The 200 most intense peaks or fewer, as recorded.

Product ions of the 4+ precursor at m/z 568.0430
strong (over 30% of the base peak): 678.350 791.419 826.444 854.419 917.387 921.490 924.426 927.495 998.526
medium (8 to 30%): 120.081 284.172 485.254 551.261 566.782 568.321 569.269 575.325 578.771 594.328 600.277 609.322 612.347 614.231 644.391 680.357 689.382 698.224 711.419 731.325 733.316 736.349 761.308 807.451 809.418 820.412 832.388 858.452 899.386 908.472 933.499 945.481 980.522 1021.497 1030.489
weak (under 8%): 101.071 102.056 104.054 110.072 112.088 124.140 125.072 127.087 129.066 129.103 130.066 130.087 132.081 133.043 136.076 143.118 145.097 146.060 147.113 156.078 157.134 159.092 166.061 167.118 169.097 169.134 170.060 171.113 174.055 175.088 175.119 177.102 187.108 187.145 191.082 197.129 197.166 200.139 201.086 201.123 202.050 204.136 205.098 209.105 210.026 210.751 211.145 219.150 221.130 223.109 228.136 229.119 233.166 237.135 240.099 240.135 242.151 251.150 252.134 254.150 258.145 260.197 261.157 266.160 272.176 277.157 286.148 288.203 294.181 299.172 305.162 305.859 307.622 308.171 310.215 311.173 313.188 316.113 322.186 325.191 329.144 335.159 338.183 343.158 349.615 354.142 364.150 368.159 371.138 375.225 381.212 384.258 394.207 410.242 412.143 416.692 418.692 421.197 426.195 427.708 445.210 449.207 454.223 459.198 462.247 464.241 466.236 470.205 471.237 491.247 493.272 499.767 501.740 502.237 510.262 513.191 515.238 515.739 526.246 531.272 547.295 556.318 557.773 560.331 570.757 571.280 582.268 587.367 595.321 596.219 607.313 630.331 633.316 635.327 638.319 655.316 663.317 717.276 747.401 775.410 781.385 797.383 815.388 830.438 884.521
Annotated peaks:
101.071 → imm(Q)
104.054 → imm(M)
110.072 → imm(H)
120.081 → imm(F)
129.066 → int AG
129.103 → y1-H2O
130.087 → y1-NH3
143.118 → int GL-CO
147.113 → y1
171.113 → int GL
200.139 → int VQ-CO
201.123 → int TV
228.136 → int VQ
237.135 → int VH
242.151 → int GLA
266.160 → y2-H2O
284.172 → y2
299.172 → int GLAG
307.622 → b5^2
313.188 → int AGLA
338.183 → int TVH
459.198 → b8^2
464.241 → y8^2
485.254 → int HTFV
491.247 → y9-NH3^2
499.767 → y9^2
513.191 → b4
515.739 → b9^2
547.295 → y10-H2O^2
551.261 → b10^2
556.318 → y10^2
570.757 → b11-H2O^2
594.328 → y5-H2O
595.321 → y5-NH3
596.219 → b5-H2O
612.347 → y5
614.231 → b5
663.317 → b13-NH3^2
711.419 → y6
761.308 → b6
809.418 → y7-NH3
820.412 → b16-H2O^2
826.444 → y7
899.386 → b8-H2O
917.387 → b8
927.495 → y8
980.522 → y9-H2O
998.526 → y9
1030.489 → b9
Interpretation: M[Oxidation]NNHTFVGLAGLATDVQTVHK
Confidence: secure
Elemental formula: C98H157N29O31S; Precursor mass error: +4.8 ppm; Explained intensity: 45%; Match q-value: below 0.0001; Residues the ladder does not order: M1-H4, V7-G8, Q17-V19
Likely co-fragmented peptide: DVNYGWIIR (2+, m/z 568.30): y1 175.119, y2 288.203, b3 329.144, y4 587.367, y5 644.391, y6 807.451, y7 921.490

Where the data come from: Species in the dataset: Homo sapiens and Toxoplasma gondii RH. Conditions of this sample: strain: RH AP2XII-1 mAID / AP2XI-2 mAID; material: infected human foreskin fibroblast cells; genotype: AP2XII-1 and AP2XI-2 conditional double knockdown (auxin-inducible degron); treatment: indole-3-acetic acid (AP2 depletion); time: 48 h; medium: DMEM with 10% fetal bovine serum. Digestion of the proteins employed trypsin. The peptides were measured on Q Exactive HF.